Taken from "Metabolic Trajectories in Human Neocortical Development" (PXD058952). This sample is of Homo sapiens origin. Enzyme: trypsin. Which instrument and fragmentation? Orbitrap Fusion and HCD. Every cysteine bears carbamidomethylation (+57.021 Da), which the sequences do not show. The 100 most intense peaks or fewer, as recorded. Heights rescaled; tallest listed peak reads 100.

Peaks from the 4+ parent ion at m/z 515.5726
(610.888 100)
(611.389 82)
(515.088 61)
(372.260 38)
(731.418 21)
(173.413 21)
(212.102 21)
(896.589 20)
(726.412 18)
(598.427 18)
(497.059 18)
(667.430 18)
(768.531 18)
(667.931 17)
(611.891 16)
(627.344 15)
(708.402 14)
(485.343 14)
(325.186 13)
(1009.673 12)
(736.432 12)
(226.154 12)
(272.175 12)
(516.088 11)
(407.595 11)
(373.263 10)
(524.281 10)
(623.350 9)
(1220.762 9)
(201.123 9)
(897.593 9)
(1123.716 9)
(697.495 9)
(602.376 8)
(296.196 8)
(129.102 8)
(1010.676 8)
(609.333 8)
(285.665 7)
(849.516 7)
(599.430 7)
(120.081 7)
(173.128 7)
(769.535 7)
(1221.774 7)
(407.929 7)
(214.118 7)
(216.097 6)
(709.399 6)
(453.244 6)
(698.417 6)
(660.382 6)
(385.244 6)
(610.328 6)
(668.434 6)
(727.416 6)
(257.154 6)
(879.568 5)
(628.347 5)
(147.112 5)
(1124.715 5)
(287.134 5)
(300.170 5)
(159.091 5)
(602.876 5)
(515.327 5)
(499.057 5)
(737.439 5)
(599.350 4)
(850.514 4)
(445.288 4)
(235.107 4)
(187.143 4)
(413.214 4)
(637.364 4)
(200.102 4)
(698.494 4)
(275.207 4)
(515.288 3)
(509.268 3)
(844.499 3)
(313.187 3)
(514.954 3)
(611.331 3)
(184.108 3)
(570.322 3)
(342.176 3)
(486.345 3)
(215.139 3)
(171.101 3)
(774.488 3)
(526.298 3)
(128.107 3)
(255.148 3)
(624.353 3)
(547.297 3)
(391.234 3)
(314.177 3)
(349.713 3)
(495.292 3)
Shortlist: {"VTIAQGGVLPNIQAVLLPKK": 0.99}
Formula: C95H167N25O25
Calculated mass: 2058.2565 Da
Precursor error: +2.3 ppm
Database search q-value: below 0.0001
Order not fixed by the main ion series: V1-T2, I3-A4, Q5-G6
Assignments:
ion	m/z
y1	147.11
y2	275.21
y3	372.26
y4	485.34
y5	598.43
y6	697.50
y7	768.53
y8	896.59
y9	1009.67
y10	1123.72
y11	1220.76
y11(2+)	610.89
y11(3+)	407.60
y12(2+)	667.43
y12(3+)	445.29
b2	201.12
b4	385.24
b6	570.32
b7	627.34
b8	726.41
y1-H2O	129.10
y8-NH3	879.57
y11-NH3(2+)	602.38
b3-H2O	296.20
b5-H2O	495.29
b7-H2O	609.33
b8-H2O	708.40
a2	173.13
a7	599.35
a8	698.42
internal PN-CO	184.11
internal TI-CO	187.14
internal AQ	200.10
internal PN	212.10
internal GGV	214.12
internal TI	215.14
internal PK	226.15
internal IAQ	313.19
internal LPN	325.19
internal QGGV	342.18
internal PNIQ	453.24
internal PNIQA	524.28
internal PNIQAV	623.35
y3+i	373.26
y11(3+)+i	407.93
y4+i	486.35
y5+i	599.43
y11-NH3(2+)+i	602.88
y11(2+)+i	611.39
y11(2+)+2i	611.89
internal PNIQAV+i	624.35
b7+i	628.35
y12(2+)+i	667.93
y12(2+)+2i	668.43
y6+i	698.49
b8-H2O+i	709.40
b8+i	727.42
y7+i	769.54
y8+i	897.59
y9+i	1010.68
y10+i	1124.72
y11+i	1221.77